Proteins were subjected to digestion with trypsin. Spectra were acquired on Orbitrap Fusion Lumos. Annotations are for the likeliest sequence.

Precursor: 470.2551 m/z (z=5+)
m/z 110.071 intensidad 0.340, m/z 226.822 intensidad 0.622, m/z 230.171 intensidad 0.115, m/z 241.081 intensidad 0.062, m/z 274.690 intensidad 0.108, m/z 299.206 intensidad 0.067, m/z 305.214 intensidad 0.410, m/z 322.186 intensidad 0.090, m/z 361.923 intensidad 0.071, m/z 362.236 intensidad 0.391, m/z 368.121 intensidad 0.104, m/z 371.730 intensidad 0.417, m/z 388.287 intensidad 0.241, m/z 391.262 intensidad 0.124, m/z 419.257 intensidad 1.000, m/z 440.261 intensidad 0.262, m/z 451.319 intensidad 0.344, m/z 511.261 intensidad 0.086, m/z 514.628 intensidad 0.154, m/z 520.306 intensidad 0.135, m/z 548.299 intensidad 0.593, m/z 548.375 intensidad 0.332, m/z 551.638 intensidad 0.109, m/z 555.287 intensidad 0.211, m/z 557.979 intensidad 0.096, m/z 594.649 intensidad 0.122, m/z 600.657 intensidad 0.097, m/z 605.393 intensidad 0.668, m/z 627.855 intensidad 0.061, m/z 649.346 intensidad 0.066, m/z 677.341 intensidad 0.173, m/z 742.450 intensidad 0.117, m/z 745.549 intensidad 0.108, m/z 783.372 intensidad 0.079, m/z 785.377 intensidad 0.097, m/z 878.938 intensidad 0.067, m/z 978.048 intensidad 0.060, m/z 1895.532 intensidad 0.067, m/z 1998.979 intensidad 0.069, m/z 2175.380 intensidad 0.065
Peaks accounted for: 451.319: y(1), 548.375: y(2), 274.690: y(2)^2+, 605.393: y(3), 742.450: y(4), 371.730: y(4)^2+, 440.261: y(5)^2+, 555.287: y(7)^2+, 514.628: y(8)^3+, 600.657: y(10)^3+, 362.236: b(1), 419.257: b(2), 548.299: b(3), 677.341: b(4), 391.262: a(2), 520.306: a(3), 649.346: a(4), 368.121: DDH internal, 110.071: immonium H, 305.214: whole tag
Call: (tmtpro)-GGEEEK(tmtpro)DDHHGPK(tmtpro)
Estimated confidence: firm, 99%
Not ruled out: n/a
Chemical formula: C82[13C]21H162N22[15N]6O33
Monoisotopic mass: 2346.2386 Da
Share of listed intensity explained: 72%
Cleavages seen: 11 of 12
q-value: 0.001
Protein match: Uncharacterized protein (Bd2927, Q6MJ56)
Position in protein: 78-90
Species: Bdellovibrio bacteriovorus